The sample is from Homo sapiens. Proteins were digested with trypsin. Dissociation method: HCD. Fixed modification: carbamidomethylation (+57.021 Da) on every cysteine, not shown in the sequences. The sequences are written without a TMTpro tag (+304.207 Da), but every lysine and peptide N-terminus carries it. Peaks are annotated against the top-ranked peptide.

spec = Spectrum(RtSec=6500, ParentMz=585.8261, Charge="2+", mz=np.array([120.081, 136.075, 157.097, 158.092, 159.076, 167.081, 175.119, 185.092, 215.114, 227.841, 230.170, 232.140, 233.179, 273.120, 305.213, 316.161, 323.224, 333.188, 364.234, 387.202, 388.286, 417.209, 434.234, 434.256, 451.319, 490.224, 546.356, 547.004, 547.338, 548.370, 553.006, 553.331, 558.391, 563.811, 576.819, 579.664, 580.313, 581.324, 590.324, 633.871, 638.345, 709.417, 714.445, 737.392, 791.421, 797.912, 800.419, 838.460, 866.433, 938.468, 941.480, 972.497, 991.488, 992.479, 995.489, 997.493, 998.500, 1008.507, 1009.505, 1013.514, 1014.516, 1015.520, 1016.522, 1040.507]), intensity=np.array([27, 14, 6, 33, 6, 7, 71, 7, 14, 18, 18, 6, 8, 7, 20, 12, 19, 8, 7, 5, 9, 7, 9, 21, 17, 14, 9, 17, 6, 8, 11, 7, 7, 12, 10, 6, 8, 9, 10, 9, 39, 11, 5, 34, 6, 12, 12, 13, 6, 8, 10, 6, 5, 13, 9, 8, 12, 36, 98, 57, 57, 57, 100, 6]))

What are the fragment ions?
120.08 [Imm-F]; 158.09 [y1-NH3+]; 175.12 [y1+]; 215.11 [y2-NH3+]; 232.14 [y2+]; 305.21 [whole tag]; 316.16 [y3-NH3+]; 333.19 [y3+]; 417.21 [y4-NH3+]; 434.23 [y4+]; 434.26 [b1+]; 553.33 [a2+]; 576.82 [p-H2O++]; 581.32 [b2+]; 590.32 [y6+]; 638.35 [b3+]; 737.39 [y7+]; 838.46 [b5+]

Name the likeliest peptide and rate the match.
  EFGVTTGR - 0.99

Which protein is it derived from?
Adenylosuccinate synthetase isozyme 2 (ADSS2, P30520), residues 327 to 334.

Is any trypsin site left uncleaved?
Missed cleavages: none.